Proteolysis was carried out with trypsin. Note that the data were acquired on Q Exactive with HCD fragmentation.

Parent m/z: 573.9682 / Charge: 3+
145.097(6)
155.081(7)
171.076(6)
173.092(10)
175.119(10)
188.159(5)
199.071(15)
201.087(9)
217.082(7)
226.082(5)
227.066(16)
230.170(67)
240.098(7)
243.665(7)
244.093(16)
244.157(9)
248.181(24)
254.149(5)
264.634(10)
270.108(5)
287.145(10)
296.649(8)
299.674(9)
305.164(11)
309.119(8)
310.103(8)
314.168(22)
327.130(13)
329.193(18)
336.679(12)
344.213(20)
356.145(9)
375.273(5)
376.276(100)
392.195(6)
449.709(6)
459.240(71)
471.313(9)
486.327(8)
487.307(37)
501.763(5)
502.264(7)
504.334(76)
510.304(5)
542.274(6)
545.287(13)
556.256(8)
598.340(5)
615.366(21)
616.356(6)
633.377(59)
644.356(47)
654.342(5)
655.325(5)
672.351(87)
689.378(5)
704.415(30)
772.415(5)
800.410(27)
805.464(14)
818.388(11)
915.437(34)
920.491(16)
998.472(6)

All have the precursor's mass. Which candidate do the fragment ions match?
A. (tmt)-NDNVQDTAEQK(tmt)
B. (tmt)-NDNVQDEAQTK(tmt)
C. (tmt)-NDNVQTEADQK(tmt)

A fits best. Matches (b and y ions) = 11 for A, 8 for B and 7 for C.

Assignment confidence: 0.99
Annotated peaks: 376.276 y1 | 504.334 y2 | 633.377 y3 | 704.415 y4 | 805.464 y5 | 920.491 y6 | 344.213 b1 | 459.240 b2 | 672.351 b4 | 800.410 b5 | 915.437 b6 | 486.327 y2-H2O | 487.307 y2-NH3 | 244.157 y2-NH3++ | 615.366 y3-H2O | 616.356 y3-NH3 | 556.256 b3-NH3 | 654.342 b4-H2O | 655.325 b4-NH3 | 998.472 b7-H2O | 545.287 a3 | 644.356 a4 | 772.415 a5 | 145.097 int(TA-CO) | 155.081 int(TA-H2O) | 173.092 int(TA) | 199.071 int(DT-H2O) | 201.087 int(AE) | 217.082 int(DT) | 244.093 int(QD) | 230.170 tag ion